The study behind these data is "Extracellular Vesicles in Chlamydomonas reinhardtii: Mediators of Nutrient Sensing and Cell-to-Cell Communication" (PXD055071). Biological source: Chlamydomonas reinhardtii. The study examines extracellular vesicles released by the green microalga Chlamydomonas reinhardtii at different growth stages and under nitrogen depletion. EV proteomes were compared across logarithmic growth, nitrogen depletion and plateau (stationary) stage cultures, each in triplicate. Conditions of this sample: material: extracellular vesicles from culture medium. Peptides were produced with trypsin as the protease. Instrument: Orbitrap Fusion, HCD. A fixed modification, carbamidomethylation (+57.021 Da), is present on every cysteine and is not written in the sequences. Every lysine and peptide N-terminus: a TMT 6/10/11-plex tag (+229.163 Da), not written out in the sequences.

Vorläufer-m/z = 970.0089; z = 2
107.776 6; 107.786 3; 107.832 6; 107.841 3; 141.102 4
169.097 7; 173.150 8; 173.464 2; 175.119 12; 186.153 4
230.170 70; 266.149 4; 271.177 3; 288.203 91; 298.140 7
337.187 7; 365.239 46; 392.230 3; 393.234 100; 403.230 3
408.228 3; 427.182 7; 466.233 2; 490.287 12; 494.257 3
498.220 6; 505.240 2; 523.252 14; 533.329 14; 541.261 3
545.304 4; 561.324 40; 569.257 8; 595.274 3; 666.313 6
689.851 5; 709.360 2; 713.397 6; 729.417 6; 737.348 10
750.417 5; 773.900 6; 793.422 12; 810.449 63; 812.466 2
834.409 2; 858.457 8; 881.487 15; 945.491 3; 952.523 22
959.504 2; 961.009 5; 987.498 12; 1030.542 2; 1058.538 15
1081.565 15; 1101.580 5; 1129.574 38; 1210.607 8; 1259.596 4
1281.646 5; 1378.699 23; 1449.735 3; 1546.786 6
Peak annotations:
y1 +R 175.12
y2 +L 288.20
y3 +D 403.23
y5 +AA 545.30
y7 +PA 713.40
y8 +P 810.45
y9 +A 881.49
y10 +A 952.52
y11 +E 1081.57
y12 +E 1210.61
y13 +A 1281.65
y14 +P 1378.70
y14++ 689.85
y15 +A 1449.74
y16 +P 1546.79
y16++ 773.90
b1 +Y 393.23
b2 +P 490.29
b3 +A 561.32
b5 +PA 729.42
b6 +E 858.46
b7 +E 987.50
b8 +A 1058.54
b9 +A 1129.57
y2-NH3 271.18
y8-NH3 793.42
a1 365.24
a3 533.33
a7 959.50
a8 1030.54
a9 1101.58
parent-H2O++ 961.01
PA-CO internal 141.10
PA internal 169.10
PAP internal 266.15
PAE internal 298.14
PAPA internal 337.19
PPAAA internal 408.23
PAEE internal 427.18
PAPAE internal 466.23
PAEEA internal 498.22
PPAAAD internal 523.25
PAEEAA internal 569.26
PAPAEE internal 595.27
intact tag 230.17
Candidate sequences: {"YPAPAEEAAPPAAADLR": "almost certain, 99%"}
Mods: only the fixed ones
Molecular formula: C84[13C]4H136N21[15N]O27
Mass error: -0.9 ppm
Explained intensity: 91%
Cleavages seen: 14 of 16
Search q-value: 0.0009
Taxon: Chlamydomonas reinhardtii
Observed mass: 1938.003 Da
Order taken from the database: P11-A12